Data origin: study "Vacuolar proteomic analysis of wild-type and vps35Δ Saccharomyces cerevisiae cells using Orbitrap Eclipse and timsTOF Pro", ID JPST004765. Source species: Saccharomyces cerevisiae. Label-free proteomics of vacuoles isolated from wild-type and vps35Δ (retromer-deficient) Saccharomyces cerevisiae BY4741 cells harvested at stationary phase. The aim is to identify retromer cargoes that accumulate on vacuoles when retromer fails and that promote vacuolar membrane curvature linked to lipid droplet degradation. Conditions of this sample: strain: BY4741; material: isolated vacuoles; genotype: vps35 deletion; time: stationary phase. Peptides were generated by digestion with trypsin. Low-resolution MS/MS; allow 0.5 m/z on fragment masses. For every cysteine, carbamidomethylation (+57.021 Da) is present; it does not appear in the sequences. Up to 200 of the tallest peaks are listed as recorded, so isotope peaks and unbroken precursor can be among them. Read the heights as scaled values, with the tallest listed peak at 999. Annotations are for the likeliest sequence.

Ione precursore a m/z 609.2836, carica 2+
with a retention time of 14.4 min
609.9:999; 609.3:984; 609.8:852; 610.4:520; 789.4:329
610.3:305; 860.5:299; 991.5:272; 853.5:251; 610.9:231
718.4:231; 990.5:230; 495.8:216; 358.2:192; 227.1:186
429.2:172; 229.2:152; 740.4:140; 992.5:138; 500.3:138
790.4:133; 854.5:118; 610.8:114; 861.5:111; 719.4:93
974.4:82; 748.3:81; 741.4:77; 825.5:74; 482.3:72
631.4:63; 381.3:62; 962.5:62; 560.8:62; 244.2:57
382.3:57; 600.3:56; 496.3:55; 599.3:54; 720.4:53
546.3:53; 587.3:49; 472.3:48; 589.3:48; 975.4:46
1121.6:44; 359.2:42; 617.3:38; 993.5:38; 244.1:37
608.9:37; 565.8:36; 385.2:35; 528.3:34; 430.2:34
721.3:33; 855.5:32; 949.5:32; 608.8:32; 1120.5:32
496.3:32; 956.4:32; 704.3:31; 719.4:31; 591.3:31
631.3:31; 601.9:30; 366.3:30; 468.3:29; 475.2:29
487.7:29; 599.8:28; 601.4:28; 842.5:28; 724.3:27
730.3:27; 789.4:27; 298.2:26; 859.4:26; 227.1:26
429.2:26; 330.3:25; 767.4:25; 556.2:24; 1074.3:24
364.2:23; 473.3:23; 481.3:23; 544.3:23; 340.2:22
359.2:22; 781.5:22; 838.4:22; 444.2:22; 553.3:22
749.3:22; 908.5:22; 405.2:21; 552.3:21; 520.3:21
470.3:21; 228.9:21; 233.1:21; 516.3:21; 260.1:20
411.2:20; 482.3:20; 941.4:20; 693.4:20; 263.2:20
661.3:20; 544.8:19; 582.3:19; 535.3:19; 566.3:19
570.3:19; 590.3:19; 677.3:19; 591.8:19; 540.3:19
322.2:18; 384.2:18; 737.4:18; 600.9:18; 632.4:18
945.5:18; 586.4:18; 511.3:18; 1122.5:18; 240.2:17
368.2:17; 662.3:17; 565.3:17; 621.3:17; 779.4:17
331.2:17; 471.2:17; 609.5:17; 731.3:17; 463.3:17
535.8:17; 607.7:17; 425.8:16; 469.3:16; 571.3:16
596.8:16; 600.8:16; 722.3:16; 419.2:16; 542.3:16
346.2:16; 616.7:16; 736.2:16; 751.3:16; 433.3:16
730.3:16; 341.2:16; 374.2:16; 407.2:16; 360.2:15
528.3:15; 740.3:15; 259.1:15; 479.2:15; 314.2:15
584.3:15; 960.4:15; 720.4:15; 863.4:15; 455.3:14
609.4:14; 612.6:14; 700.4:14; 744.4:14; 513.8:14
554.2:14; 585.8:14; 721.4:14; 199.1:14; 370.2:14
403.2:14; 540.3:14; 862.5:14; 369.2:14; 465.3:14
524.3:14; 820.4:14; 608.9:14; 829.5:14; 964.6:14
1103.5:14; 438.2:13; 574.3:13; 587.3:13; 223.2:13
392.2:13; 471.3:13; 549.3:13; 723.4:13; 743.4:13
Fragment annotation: 199.1 a2 | 227.1 b2 | 244.2 y2 | 340.2 b3-H2O | 358.2 b3 | 359.2 b3 isotope | 381.3 y3 | 411.2 b4-H2O | 429.2 b4 | 430.2 b4 isotope | 468.3 y4 | 472.3 a5 | 482.3 b5-H2O | 496.3 y9++ | 500.3 b5 | 560.8 y10++ | 587.3 b6 | 600.3 precursor-H2O++ | 631.4 y5 | 632.4 y5 isotope | 700.4 y6-H2O | 718.4 y6 | 719.4 y6 isotope | 789.4 y7 | 790.4 y7 isotope | 842.5 y8-H2O | 860.5 y8 | 861.5 y8 isotope | 956.4 b9-H2O | 974.4 b9 | 975.4 b9 isotope | 991.5 y9 | 992.5 y9 isotope | 1103.5 y10-NH3 | 1120.5 y10
Assignment: PEMAASYSHPK
Assignment confidence: almost certain, 99%
Alternatives: nothing close
Mods: none; Intensity explained: 27%; Protein: Spermidine synthase SPE3 (SPE3, Q12074); Organism: Saccharomyces cerevisiae; Precursor neutral mass: 1216.553 Da; Peptide ends: one end was not made by the enzyme; Order not shown by the fragments: P10-K11